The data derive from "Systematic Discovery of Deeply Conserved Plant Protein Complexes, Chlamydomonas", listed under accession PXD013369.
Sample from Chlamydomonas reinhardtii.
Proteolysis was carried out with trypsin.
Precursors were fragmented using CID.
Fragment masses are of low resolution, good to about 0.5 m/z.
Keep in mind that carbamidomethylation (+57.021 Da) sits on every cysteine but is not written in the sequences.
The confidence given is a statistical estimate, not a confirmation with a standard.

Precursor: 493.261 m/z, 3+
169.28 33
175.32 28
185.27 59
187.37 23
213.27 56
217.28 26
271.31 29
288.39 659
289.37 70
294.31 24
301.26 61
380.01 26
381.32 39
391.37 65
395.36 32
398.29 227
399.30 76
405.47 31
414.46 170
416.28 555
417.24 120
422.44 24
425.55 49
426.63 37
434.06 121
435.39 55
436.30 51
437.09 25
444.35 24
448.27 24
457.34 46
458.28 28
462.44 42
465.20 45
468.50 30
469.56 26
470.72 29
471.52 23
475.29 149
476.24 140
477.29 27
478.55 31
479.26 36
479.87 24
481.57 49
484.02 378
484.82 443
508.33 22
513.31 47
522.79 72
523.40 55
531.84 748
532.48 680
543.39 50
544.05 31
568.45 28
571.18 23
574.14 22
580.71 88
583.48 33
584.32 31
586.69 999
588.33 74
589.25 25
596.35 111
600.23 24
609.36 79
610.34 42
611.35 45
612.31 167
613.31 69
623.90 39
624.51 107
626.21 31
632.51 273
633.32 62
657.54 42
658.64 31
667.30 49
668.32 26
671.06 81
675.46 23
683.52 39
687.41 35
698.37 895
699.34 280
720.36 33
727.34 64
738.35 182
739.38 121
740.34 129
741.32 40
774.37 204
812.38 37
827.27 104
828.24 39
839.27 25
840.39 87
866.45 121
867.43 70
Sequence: HYDPVKETLTFK
Reliability: 99%
Alternatives: none
Chemical formula: C69H104N16O20
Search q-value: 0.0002
Source protein: ubiquitinyl hydrolase 1 (CHLRE_07g336200v5, A0A2K3DKA3)
Position in protein: 717-728
Peak assignments: 416.28 b3+; 417.24 b3+ M+1; 434.06 y7++; 508.33 y4+; 531.84 y9++; 609.36 y5+; 610.34 y5+ M+1; 612.31 b5+; 613.31 b5+ M+1; 671.06 y11++; 738.35 y6+; 740.34 b6+; 741.32 b6+ M+1; 866.45 y7+; 867.43 y7+ M+1